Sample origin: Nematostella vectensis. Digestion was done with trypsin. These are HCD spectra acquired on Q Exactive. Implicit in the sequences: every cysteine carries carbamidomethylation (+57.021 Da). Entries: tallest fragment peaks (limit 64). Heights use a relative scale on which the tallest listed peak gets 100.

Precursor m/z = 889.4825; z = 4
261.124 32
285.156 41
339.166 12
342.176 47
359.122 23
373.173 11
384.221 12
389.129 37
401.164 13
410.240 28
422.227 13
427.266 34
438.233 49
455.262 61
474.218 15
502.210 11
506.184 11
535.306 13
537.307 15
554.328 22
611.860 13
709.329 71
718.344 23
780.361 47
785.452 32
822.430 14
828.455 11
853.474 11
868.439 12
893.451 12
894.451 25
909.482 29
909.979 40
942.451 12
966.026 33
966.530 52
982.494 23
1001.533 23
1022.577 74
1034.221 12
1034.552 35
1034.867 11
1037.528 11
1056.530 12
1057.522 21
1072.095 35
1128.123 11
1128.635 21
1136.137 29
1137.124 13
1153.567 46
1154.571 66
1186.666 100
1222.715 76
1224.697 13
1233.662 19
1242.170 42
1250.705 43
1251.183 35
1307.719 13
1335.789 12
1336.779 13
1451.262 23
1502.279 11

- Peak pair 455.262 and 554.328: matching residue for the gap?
  Here the gap is 99.066, a match for valine (V) with its residue mass of 99.068.

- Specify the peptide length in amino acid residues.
  The peptide has 33 residues.

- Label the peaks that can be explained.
  422.23 is y4, 535.31 is y5, 785.45 is y7, 1222.72 is y11, 611.86 is y11(2+), 1335.79 is y12, 909.48 is y16(2+), 966.03 is y17(2+), 1022.58 is y18(2+), 1072.10 is y19(2+), 1136.14 is y20(2+), 1186.67 is y21(2+), 1250.71 is y22(2+), 1034.22 is y28(3+), 342.18 is b4, 455.26 is b5, 554.33 is b6, 942.45 is b10, 384.22 is y7-H2O(2+), 1242.17 is y22-NH3(2+), 438.23 is b5-NH3, 537.31 is b6-NH3, 1037.53 is b11-H2O, 1502.28 is b28-NH3(2+), 427.27 is a5, 285.16 is internal-GNI, 373.17 is internal-VTGD, 389.13 is internal-TGDD, 401.16 is internal-GDDI, 909.98 is y16(2+) 13C, 966.53 is y17(2+) 13C, 1034.55 is y28(3+) 13C

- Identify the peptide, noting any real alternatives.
  AVGNIVTGDDIQTQVILNCHALPNLLHLLSSTK - 99%